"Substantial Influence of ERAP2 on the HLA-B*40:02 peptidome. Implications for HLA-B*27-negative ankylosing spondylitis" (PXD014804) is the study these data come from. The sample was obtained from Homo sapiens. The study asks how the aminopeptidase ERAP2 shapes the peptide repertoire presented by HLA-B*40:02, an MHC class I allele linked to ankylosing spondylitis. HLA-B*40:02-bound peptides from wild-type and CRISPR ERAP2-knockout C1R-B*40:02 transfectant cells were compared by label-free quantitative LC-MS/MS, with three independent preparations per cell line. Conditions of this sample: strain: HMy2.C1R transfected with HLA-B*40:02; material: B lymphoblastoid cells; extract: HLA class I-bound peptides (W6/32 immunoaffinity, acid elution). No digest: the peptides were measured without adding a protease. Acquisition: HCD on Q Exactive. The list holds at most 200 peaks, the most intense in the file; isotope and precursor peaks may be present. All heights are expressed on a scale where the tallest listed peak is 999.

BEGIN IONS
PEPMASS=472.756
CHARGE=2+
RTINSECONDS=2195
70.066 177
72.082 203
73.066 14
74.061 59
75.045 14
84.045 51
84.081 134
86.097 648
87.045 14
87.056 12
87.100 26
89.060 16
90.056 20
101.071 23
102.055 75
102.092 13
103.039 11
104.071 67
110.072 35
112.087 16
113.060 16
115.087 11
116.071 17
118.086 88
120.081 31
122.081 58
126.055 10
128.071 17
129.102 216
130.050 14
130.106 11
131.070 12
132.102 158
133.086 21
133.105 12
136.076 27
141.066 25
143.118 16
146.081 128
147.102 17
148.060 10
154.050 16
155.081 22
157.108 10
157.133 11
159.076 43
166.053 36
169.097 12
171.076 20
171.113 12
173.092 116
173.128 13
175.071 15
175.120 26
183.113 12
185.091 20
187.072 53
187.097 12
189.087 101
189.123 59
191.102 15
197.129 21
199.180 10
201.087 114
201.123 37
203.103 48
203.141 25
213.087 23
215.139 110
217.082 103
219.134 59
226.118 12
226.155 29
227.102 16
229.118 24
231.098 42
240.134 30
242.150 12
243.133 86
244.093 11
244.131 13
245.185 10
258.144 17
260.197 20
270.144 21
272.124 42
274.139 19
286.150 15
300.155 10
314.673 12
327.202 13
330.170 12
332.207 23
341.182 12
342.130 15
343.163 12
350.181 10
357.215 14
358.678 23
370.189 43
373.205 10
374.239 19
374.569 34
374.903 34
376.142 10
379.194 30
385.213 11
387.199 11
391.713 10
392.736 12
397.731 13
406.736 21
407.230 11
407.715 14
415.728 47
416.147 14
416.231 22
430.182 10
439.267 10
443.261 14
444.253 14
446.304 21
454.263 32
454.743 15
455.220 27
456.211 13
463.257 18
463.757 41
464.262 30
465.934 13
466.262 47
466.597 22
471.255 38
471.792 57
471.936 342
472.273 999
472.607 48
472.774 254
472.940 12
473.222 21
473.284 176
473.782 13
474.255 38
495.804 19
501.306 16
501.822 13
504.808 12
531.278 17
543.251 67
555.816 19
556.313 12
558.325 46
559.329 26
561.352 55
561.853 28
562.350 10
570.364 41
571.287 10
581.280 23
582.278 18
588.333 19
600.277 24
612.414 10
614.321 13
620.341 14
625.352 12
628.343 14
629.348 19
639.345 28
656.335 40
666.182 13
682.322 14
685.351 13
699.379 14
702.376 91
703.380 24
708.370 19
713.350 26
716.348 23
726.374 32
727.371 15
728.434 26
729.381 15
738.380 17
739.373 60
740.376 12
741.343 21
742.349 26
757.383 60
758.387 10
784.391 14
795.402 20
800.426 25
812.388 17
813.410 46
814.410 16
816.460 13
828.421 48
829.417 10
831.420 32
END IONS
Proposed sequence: LENSKGPSL
Chance of being right: 0.95
Alternatives: none in contention
Formula: C40H69N11O15 | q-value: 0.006 | Measured neutral mass: 943.497 Da | Order not fixed by the main ion series: G6-P7
What each peak is: 86.10: imm. L/I, 70.07: imm. P, 132.10: y1+, 84.08: imm. K-NH3, 215.14: a2+, 702.38: y7+, 243.13: b2+, 102.06: imm. E, 219.13: y2+, 84.05: imm. E-H2O, 813.41: b8+, 201.12: y2-H2O+, 831.42: y8+, 726.37: b7+, 87.10: imm. L/I isotope, 703.38: y7+ isotope, 795.40: b8-H2O+, 588.33: y6+, 708.37: b7-H2O+, 501.31: y5+, 814.41: b8+ isotope, 727.37: b7+ isotope, 685.35: y7-NH3+, 87.06: imm. N, 133.11: y1+ isotope, 242.15: y5-H2O++, 387.20: int NSKG, 373.21: y4+